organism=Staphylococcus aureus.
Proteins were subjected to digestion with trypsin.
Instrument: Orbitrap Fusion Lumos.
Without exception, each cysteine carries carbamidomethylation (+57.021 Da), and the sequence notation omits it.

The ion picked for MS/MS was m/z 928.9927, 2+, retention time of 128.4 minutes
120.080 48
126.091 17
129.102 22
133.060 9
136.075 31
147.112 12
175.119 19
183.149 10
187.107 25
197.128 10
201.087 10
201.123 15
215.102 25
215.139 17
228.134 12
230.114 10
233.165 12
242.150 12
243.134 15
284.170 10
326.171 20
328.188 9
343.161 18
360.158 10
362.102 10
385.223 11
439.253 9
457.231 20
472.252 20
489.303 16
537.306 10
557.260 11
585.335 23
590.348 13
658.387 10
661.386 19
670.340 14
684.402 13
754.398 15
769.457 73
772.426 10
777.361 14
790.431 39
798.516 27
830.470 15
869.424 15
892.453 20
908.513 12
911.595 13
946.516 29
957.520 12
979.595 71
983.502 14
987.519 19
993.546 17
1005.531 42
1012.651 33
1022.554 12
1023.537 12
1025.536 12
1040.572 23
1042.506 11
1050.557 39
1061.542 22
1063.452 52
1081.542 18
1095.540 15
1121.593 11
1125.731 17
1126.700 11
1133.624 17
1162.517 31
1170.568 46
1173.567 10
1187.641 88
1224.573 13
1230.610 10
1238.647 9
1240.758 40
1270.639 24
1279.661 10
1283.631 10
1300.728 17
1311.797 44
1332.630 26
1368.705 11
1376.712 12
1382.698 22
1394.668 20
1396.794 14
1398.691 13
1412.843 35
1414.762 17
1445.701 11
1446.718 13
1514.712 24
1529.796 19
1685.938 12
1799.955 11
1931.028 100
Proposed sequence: DVLDNIFDQLVLSTHK 0.99
Modified residues: none
Formula: C83H133N21O27
Mass error: +1.5 ppm
Cleavages seen: 12 of 15
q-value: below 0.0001
Marked peaks: y10 1187.641; Imm-F 120.080; b2 215.102; a2 187.107; y9 1040.572; y5 585.335; y1-H2O 129.102; y4 472.252; y13 1529.796; internal LDN 343.161; y12 1414.762; y11 1300.728; b6 670.340; y6 684.402; y1 147.112; y9-H2O 1022.554; y8-NH3 908.513; y9-NH3 1023.537; b12-NH3 1368.705; b5 557.260; y3 385.223; b10 1173.567; y2 284.170; b3 328.188